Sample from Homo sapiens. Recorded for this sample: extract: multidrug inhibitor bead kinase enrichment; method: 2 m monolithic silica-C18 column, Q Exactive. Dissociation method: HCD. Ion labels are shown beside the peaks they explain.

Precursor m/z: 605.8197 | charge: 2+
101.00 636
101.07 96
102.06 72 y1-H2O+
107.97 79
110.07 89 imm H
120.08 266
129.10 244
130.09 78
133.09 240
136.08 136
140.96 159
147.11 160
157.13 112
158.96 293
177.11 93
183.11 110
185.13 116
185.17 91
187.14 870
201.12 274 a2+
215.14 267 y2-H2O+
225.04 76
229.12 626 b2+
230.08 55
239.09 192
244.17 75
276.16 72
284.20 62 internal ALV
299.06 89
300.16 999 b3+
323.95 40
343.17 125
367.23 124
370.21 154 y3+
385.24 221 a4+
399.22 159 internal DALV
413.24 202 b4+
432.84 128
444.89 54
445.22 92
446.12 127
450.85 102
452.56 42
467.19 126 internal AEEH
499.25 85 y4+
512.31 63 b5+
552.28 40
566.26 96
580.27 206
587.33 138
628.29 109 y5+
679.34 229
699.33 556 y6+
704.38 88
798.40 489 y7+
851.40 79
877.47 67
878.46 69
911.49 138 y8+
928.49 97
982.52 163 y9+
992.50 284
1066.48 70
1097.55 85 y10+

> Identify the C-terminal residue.
Threonine [T].

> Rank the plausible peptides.
#1 LDALVAEEHLT | high, 99%

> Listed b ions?
b2, b3, b4 and b5.

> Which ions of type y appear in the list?
y3, y4, y5, y6, y7, y8, y9 and y10.